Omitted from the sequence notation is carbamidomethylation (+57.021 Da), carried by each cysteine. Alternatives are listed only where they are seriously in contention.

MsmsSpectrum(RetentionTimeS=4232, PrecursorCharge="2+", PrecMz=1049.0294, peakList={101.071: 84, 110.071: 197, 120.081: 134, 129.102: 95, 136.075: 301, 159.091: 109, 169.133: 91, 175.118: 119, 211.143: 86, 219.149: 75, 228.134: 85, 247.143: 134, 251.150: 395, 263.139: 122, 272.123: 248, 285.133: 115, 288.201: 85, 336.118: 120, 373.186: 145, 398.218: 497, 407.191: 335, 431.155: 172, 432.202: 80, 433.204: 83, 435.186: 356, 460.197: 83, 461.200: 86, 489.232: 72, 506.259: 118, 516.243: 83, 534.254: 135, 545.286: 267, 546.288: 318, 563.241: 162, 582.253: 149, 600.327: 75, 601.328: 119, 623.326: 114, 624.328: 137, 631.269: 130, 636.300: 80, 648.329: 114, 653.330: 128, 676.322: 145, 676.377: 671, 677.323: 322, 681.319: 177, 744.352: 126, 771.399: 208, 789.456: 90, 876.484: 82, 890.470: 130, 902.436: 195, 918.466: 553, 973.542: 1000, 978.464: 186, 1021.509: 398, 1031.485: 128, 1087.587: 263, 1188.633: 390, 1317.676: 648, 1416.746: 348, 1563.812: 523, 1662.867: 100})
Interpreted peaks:
| m/z | ion |
|---|---|
| 101.071 | immonium Q |
| 120.081 | immonium F |
| 129.102 | a2 |
| 136.075 | immonium Y |
| 175.118 | y1 |
| 211.143 | int. LP |
| 219.149 | int. VF-CO |
| 247.143 | int. VF |
| 263.139 | int. YV |
| 272.123 | b3 |
| 288.201 | y2 |
| 336.118 | int. GDY |
| 407.191 | a4 |
| 435.186 | b4 |
| 506.259 | a5 |
| 516.243 | b5-H2O |
| 534.254 | b5 |
| 653.330 | a6 |
| 676.377 | y5 |
| 681.319 | b6 |
| 789.456 | y6 |
| 876.484 | y7 |
| 973.542 | y8 |
| 1087.587 | y9 |
| 1188.633 | y10 |
| 1317.676 | y11 |
| 1416.746 | y12 |
| 1563.812 | y13 |
| 1662.867 | y14 |
Likeliest peptide: VGDYVFVETNPSLPYQIR (fairly high)
Elemental formula: C97H145N23O29
Theoretical neutral mass: 2096.0579 Da
Mass error: -6.5 ppm
Explained intensity: 53%
Backbone bonds with an ion: 13 of 17
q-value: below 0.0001
Source protein: Metastasis-associated protein MTA3-like isoform X1 (LOC116291109, A0A6P8HGJ9)
Position in protein: 10-27
Measured neutral mass: 2096.044 Da

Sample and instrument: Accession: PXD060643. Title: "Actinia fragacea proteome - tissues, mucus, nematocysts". The sample was sourced from Actinia fragacea. The sample: material: nematocysts; extract: SDT buffer protein extract, trypsin digest. Peptides were produced with trypsin as the protease. Acquisition was done on Q Exactive HF.